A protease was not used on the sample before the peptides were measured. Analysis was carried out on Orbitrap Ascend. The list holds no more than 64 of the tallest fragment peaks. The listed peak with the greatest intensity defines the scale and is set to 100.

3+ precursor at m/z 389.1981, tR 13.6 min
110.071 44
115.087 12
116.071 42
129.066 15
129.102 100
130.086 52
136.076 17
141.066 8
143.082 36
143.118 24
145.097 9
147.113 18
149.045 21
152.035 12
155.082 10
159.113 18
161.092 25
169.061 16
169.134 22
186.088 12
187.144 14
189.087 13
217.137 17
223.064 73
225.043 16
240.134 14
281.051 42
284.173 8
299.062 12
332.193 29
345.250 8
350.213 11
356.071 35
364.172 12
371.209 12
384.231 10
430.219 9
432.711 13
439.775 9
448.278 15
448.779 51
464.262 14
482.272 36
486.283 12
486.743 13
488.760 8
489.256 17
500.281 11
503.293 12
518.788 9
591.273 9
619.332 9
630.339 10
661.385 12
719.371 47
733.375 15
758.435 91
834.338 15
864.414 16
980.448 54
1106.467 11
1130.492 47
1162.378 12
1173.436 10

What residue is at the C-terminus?
K, lysine.

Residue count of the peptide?
10 residues long.

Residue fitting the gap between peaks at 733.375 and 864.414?
The interval measures 131.039 and matches methionine (M), residue mass 131.040.

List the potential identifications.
{"STIMNHPTHK": 0.99}

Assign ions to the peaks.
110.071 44 immonium H
115.087 12 ?
116.071 42 ?
129.066 15 ?
129.102 100 y_1-H2O+
130.086 52 y_1-NH3+
136.076 17 ?
141.066 8 ?
143.082 36 ?
143.118 24 ?
145.097 9 ?
147.113 18 y_1+
149.045 21 ?
152.035 12 ?
155.082 10 ?
159.113 18 ?
161.092 25 a_2+
169.061 16 ?
169.134 22 ?
186.088 12 ?
187.144 14 ?
189.087 13 b_2+
217.137 17 ?
223.064 73 ?
225.043 16 ?
240.134 14 ?
281.051 42 ?
284.173 8 y_2+
299.062 12 ?
332.193 29 ?
345.250 8 ?
350.213 11 ?
356.071 35 ?
364.172 12 ?
371.209 12 ?
384.231 10 ?
430.219 9 ?
432.711 13 y_7++
439.775 9 ?
448.278 15 ?
448.779 51 ?
464.262 14 y_4-H2O+
482.272 36 y_4+
486.283 12 ?
486.743 13 ?
488.760 8 ?
489.256 17 y_8++
500.281 11 ?
503.293 12 ?
518.788 9 ?
591.273 9 ?
619.332 9 y_5+
630.339 10 ?
661.385 12 ?
719.371 47 ?
733.375 15 y_6+
758.435 91 ?
834.338 15 ?
864.414 16 y_7+
980.448 54 ?
1106.467 11 ?
1130.492 47 ?
1162.378 12 ?
1173.436 10 ?

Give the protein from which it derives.
Glycylpeptide N-tetradecanoyltransferase 1 (NMT1, P30419), residues 405 to 414.

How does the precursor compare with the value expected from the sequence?
The deviation from the calculated m/z of 389.1976 is +1.3 ppm.

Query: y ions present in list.
y1, y2, y4, y5, y6, y7 and y8.